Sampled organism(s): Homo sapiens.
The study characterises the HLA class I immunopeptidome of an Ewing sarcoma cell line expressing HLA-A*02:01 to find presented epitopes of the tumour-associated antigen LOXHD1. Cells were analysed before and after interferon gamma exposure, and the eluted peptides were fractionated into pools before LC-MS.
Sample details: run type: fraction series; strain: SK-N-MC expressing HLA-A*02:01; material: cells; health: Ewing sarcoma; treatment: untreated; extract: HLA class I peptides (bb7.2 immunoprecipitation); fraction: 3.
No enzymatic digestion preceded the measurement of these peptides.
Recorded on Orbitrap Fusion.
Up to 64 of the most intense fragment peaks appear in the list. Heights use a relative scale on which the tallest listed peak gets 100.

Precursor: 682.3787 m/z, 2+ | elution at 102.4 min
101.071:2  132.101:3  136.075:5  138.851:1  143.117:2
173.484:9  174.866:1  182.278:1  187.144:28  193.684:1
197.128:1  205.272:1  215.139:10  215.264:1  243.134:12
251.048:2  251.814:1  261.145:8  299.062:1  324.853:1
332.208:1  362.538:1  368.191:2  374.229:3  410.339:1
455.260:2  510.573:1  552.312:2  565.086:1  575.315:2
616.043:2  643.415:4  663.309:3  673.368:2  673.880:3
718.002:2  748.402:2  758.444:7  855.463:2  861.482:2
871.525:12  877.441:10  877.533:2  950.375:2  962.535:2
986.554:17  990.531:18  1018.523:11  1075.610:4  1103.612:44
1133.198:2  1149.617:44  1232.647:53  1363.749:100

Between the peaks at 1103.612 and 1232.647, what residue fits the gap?
A difference of 129.035 is observed; it matches glutamate (E), residue mass 129.043.

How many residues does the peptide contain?
Length: 11 residues.

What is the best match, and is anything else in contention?
TLYDLDRIIEL (prob. 99%)

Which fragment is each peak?
132.101 y1
261.145 y2
374.229 y3
643.415 y5
758.444 y6
871.525 y7
986.554 y8
1149.617 y9
575.315 y9++
215.139 b2
877.441 b7
990.531 b8
1103.612 b9
552.312 b9++
1232.647 b10
243.134 y2-H2O
197.128 b2-H2O
187.144 a2
962.535 a8
1075.610 a9
673.368 prec-H2O++
1363.749 prec
136.075 imm Y

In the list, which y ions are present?
y1, y2, y3, y5, y6, y7, y8 and y9.

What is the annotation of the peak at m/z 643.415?
mz=643.415; ion=y5; description=the last 5 residues (RIIEL), charge 1+

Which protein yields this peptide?
Cryptochrome-2 (CRY2, Q49AN0), residues 150 to 160.

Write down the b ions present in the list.
b2, b7, b8, b9 and b10.